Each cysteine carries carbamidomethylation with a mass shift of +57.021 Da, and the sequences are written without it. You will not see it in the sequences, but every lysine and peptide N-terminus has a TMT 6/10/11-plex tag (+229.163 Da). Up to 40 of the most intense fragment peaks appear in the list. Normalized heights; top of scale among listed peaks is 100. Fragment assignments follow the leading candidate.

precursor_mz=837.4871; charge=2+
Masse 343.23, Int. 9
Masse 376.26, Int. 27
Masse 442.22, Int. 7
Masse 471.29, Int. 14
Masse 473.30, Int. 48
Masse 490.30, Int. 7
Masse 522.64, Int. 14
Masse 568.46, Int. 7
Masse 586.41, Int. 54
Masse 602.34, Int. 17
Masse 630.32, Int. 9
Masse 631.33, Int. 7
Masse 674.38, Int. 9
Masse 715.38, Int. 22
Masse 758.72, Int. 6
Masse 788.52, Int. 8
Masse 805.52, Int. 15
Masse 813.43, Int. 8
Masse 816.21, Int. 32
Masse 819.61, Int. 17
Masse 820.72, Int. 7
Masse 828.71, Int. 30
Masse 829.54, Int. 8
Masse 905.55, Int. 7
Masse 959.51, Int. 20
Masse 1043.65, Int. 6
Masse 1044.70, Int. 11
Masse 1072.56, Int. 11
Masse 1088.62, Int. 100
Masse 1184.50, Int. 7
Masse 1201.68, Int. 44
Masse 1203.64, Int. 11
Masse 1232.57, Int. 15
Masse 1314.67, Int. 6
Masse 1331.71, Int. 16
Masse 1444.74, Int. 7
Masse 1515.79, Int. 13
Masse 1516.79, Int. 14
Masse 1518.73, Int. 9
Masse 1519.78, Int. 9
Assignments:
376.26,y1 +K
473.30,y2 +P
586.41,y3 +L
788.52,y5 +SD
959.51,y7 +NG
1072.56,y8 +I
1203.64,y9 +M
1331.71,y10 +Q
343.23,b1 +I
471.29,b2 +Q
602.34,b3 +M
715.38,b4 +I
1088.62,b8
1201.68,b9 +L
568.46,y3-H2O
1314.67,y10-NH3
1184.50,b9-NH3
828.71,prec-H2O^2+
Assignment: IQMINGSDLPK [secure]
Modified residues: only the fixed ones
Matched intensity: 65%
Cleavages seen: 8 of 10
Protein match: Protein LTV1 homolog (LTV1, Q96GA3)
Organism: Homo sapiens
Precursor neutral mass: 1672.960 Da
Order not fixed by the main ion series: N5-G6, S7-D8

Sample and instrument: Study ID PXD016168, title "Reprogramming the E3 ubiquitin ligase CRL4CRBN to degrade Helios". Sampled organism(s): Homo sapiens. Sample conditions: run type: fraction series; strain: Jurkat; material: cells; health: T-cell acute lymphoblastic leukemia cell line; time: 4 hours; tmt channels: vehicle (DMSO) x3, ALV1 1 µM, ALV2 1 µM; fraction: 4. The protease used was trypsin. Fragment spectra were generated by CID and measured on Orbitrap Fusion Lumos. Fragment masses are of low resolution, good to about 0.5 m/z.